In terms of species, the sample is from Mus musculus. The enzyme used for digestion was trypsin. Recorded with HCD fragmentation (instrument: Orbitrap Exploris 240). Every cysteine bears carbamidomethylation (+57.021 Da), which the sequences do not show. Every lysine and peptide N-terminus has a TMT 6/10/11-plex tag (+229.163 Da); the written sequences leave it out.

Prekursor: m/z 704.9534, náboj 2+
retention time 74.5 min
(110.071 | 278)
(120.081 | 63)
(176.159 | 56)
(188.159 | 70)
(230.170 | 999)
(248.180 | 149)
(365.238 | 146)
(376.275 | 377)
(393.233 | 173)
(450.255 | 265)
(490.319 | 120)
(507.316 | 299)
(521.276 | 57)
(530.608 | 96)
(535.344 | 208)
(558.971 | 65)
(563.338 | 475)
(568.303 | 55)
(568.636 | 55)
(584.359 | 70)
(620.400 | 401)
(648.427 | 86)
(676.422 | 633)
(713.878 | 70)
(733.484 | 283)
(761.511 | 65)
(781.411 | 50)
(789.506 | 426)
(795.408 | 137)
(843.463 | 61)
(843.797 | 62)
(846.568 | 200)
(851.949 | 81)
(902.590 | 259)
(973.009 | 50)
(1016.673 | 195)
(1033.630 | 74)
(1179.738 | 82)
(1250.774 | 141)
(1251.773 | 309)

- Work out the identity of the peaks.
  intact tag (230.170); a1 (365.238); y1 (376.275); b1 (393.233); b2 (450.255); y2 (507.316); a3 (535.344); b3 (563.338); y3 (620.400); a4 (648.427); b4 (676.422); y4 (733.484); a5 (761.511); b5 (789.506); y5 (846.568); b6 (902.590); y7 (1016.673); b7 (1033.630)

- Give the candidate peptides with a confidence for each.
  YGLLILMK, near certain, 99%

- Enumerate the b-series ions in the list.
  b1, b2, b3, b4, b5, b6 and b7.